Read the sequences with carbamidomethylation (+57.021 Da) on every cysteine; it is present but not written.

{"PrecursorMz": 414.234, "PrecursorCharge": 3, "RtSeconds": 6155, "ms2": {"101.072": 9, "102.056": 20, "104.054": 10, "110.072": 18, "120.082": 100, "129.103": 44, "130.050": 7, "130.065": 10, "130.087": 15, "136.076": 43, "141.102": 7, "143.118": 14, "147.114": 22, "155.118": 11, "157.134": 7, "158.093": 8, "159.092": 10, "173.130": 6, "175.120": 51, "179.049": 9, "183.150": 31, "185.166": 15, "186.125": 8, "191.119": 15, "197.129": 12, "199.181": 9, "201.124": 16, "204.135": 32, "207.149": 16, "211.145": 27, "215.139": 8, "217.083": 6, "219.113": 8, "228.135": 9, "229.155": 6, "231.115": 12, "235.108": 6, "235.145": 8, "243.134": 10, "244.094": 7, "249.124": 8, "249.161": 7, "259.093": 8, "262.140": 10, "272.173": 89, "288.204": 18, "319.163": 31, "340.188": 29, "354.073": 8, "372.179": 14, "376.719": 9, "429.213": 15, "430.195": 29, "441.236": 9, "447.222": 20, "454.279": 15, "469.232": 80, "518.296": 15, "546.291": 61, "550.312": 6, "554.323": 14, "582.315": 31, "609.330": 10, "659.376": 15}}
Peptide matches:
1) PIEEIIVQN[Deamidated]GK (confidence 0.99)
Monoisotopic mass: 1239.6711 Da | Backbone bonds with an ion: 9 of 10 | Source protein: Rab GDP dissociation inhibitor beta (GDI2, P50395) | Neutral mass: 1239.680 Da | Order taken from the database: P1-I2
What each peak is: 101.072 = imm Q | 102.056 = imm E | 129.103 = y1-H2O | 130.087 = y1-NH3 | 147.114 = y1 | 183.150 = a2 | 186.125 = y2-H2O | 204.135 = y2 | 211.145 = b2 | 319.163 = y3 | 340.188 = b3 | 372.179 = internal IEE | 429.213 = y4-H2O | 430.195 = y4-NH3 | 441.236 = a4 | 447.222 = y4 | 469.232 = b4 | 546.291 = y5 | 554.323 = a5 | 582.315 = b5 | 659.376 = y6

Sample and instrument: The analysed material came from Homo sapiens. Protein cleavage by trypsin. How were the ions fragmented? By HCD.